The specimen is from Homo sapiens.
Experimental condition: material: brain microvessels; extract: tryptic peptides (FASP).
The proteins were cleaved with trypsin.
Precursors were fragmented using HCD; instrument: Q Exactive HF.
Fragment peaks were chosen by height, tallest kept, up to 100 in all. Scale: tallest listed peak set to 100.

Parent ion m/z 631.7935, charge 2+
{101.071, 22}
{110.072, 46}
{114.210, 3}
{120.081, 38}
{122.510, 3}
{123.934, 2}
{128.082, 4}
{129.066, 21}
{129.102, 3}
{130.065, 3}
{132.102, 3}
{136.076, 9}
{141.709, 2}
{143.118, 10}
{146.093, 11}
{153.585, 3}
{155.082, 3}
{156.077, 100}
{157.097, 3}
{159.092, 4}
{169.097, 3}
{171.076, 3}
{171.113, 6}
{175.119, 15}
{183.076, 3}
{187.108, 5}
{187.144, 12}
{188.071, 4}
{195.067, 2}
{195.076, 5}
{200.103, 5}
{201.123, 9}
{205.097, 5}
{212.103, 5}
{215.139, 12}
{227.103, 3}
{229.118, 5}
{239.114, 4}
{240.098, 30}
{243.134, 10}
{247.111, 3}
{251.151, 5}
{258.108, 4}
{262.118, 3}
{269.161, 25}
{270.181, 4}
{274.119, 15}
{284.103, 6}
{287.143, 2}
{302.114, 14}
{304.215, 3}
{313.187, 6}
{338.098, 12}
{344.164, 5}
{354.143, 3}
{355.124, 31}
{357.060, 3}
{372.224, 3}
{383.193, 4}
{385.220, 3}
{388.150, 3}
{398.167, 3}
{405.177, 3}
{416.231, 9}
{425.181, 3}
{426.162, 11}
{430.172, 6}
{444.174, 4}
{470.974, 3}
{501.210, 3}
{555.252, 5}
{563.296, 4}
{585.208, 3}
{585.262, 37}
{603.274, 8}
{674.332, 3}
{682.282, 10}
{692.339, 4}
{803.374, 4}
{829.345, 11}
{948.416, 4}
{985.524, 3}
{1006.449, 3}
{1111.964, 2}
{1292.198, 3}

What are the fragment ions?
{"a1": 101.071, "immonium H": 110.072, "immonium F": 120.081, "y1": 156.077, "AQ internal": 200.103, "b2-H2O": 239.114, "b2-NH3": 240.098, "y2-H2O": 251.151, "QE internal": 258.108, "y2": 269.161, "b3-H2O": 354.143, "b3-NH3": 355.124, "QEF internal": 405.177, "y3": 416.231, "b4-H2O": 425.181, "b4-NH3": 426.162, "DAQE internal": 444.174, "y4": 563.296, "y5-H2O": 674.332, "b6-H2O": 682.282, "y5": 692.339, "y6-NH3": 803.374, "b7-H2O": 829.345}

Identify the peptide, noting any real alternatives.
QQDAQEFFLH [99%]